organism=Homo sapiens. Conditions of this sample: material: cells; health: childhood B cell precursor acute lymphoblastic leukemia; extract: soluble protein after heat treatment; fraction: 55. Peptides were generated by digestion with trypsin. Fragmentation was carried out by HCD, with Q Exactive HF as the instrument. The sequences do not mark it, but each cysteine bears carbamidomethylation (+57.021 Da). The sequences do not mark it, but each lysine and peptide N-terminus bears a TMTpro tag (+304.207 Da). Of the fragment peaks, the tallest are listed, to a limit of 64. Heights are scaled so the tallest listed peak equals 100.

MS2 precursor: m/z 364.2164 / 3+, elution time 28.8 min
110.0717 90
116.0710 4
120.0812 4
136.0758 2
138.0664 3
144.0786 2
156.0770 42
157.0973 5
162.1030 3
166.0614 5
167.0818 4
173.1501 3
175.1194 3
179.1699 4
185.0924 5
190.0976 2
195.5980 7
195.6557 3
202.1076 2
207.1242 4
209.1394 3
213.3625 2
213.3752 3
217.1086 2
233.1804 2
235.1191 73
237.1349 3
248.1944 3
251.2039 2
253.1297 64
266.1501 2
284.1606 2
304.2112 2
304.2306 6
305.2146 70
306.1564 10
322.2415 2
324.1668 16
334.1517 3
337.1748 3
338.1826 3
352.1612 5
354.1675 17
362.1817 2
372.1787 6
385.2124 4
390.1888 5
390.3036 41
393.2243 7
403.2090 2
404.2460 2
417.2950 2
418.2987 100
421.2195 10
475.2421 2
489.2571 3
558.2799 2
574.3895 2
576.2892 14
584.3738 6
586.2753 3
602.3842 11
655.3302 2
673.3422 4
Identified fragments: {"156.0770": "y1 +H", "253.1297": "y2 +P", "390.1888": "y3 +H", "195.5980": "y3++", "489.2571": "y4 +V", "576.2892": "y5 +S", "673.3422": "y6 +P", "337.1748": "y6++", "418.2987": "b1 +L", "602.3842": "b3 +PS", "138.0664": "y1-H2O", "235.1191": "y2-H2O", "372.1787": "y3-H2O", "558.2799": "y5-H2O", "655.3302": "y6-H2O", "584.3738": "b3-H2O", "390.3036": "a1", "574.3895": "a3", "157.0973": "int(PS-CO)", "167.0818": "int(PS-H2O)", "185.0924": "int(PS)", "209.1394": "int(VH-CO)", "237.1349": "int(VH)", "266.1501": "int(PSV-H2O)", "284.1606": "int(PSV)", "306.1564": "int(SVH-H2O)", "324.1668": "int(SVH)", "421.2195": "int(PSVH)", "110.0717": "immonium H", "305.2146": "intact tag"}
Assignment: LPSVHPH [confident]
Modifications: only the fixed ones
Theoretical neutral mass: 1089.6256 Da
Precursor error: +1.6 ppm
Share of listed intensity explained: 84%
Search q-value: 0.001
Protein: UDP-N-acetylglucosamine--peptide N-acetylglucosaminyltransferase 110 kDa subunit (OGT, O15294)
Peptide ends: one end was not made by the enzyme
Residues whose order the peaks leave open: none